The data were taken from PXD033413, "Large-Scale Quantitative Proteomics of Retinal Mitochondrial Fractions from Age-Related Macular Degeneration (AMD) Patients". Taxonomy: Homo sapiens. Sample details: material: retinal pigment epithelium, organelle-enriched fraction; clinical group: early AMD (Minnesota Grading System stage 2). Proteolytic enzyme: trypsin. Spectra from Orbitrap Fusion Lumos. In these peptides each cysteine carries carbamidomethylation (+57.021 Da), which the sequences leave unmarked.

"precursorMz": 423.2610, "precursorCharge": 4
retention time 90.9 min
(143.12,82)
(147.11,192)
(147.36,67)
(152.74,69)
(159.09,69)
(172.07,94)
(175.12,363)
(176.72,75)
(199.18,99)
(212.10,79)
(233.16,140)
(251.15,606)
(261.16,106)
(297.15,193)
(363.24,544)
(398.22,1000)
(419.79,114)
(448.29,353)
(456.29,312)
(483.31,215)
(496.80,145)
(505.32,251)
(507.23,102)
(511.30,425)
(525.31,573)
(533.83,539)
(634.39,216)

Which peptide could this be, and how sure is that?
  LHFIIGNGILRPALR | 99%

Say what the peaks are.
175.12 is y1, 456.29 is y4, 363.24 is y6++, 419.79 is y7++, 448.29 is y8++, 505.32 is y9++, 533.83 is y10++, 251.15 is b2, 398.22 is b3, 511.30 is b4, 496.80 is y9-NH3++, 525.31 is y10-NH3++, 483.31 is a4, 172.07 is GN internal, 233.16 is FI-CO internal, 261.16 is FI internal

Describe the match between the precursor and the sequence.
Error -3.2 ppm vs. calculated m/z 423.2623.

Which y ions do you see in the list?
y1, y4, y6, y7, y8, y9 and y10.

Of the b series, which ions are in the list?
b2, b3 and b4.

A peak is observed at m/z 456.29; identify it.
m/z 456.29, ion y4, the last 4 residues (PALR), charge 1+.